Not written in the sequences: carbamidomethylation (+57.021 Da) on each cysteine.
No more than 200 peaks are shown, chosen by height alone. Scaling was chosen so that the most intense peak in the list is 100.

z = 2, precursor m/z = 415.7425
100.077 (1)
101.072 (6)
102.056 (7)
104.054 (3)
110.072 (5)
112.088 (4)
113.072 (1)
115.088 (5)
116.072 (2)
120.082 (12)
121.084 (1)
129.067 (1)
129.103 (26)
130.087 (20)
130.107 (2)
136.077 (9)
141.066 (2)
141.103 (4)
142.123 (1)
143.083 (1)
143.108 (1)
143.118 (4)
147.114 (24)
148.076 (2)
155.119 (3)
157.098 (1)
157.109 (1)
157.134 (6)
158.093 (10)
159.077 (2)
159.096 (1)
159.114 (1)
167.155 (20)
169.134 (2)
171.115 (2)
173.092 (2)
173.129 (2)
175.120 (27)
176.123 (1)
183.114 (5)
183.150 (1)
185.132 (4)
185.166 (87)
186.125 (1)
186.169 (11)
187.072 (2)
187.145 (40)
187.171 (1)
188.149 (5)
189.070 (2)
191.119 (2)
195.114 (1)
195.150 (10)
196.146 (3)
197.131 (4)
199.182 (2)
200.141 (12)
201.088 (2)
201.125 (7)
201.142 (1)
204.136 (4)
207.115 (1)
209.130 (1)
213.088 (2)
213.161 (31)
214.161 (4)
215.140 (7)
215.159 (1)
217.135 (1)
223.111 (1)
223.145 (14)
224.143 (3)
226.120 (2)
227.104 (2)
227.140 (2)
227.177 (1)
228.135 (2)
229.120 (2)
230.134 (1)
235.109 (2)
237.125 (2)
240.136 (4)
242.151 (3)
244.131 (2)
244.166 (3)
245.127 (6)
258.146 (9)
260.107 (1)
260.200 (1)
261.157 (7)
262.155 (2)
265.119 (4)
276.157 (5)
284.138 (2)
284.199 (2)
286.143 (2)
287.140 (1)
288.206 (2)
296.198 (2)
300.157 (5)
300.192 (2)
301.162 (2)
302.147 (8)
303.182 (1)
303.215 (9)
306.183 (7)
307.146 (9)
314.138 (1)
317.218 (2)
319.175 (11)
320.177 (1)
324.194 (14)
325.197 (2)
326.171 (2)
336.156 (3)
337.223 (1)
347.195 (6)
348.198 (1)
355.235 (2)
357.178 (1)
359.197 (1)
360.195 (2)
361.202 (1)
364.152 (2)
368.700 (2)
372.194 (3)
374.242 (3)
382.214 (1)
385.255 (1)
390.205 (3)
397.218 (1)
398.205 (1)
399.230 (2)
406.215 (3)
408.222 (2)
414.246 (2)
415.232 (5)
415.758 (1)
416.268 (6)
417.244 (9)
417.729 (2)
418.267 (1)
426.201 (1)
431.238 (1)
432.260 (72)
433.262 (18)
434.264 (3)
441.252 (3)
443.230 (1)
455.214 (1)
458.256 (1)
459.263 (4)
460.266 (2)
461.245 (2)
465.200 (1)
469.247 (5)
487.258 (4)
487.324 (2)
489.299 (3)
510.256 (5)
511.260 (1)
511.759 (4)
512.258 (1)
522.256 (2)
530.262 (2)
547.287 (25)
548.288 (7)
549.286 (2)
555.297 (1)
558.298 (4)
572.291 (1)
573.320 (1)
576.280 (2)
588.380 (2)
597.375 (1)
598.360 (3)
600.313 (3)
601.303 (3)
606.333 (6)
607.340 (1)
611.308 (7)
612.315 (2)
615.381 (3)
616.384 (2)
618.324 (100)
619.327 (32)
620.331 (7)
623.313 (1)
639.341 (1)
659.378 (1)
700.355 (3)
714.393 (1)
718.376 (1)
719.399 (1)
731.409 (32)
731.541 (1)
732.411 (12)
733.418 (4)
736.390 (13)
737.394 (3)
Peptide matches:
* VLADLGSR (prob. 99%)
Modified residues: none; Monoisotopic mass: 829.4658 Da; Precursor mass error: +5.6 ppm; Matched intensity: 51%; Backbone bonds with an ion: 7 of 7; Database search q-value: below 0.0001; Precursor neutral mass: 829.470 Da
Matched peaks:
618.324  y6
185.166  a2
432.260  y4
731.409  y7
619.327  y6+i
213.161  b2
175.120  y1
547.287  y5
433.262  y4+i
732.411  y7+i
319.175  y3
186.169  a2+i
195.150  b2-H2O
158.093  y1-NH3
258.146  internal LGS
302.147  y3-NH3
201.125  internal DL-CO
620.331  y6+2i
548.288  y5+i
245.127  y2-NH3
157.134  internal LA-CO
300.157  internal LAD
185.132  internal LA
240.136  internal LGS-H2O
143.118  internal LG-CO
112.088  Imm-R-NH3
733.418  y7+2i
600.313  y6-H2O
434.264  y4+2i
601.303  y6-NH3
399.230  b4
530.262  y5-NH3
284.199  b3
262.155  y2
229.120  internal DL
286.143  internal DLG
301.162  y3-H2O
159.077  internal AD-CO
187.072  internal AD
171.115  internal LG
414.246  y4-H2O
187.171  a2+2i
159.096  y1-NH3+i
176.123  y1+i
157.109  y1-H2O
357.178  internal ADLG
320.177  y3+i

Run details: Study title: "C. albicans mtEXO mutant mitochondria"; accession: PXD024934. The sample is from Candida albicans. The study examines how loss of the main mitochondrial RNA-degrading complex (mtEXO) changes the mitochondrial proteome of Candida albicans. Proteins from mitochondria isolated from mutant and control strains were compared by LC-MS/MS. Sample conditions: material: isolated mitochondria; extract: FASP trypsin digest. Peptides were generated by digestion with trypsin. Fragmentation by HCD; spectra measured on LTQ Orbitrap Elite.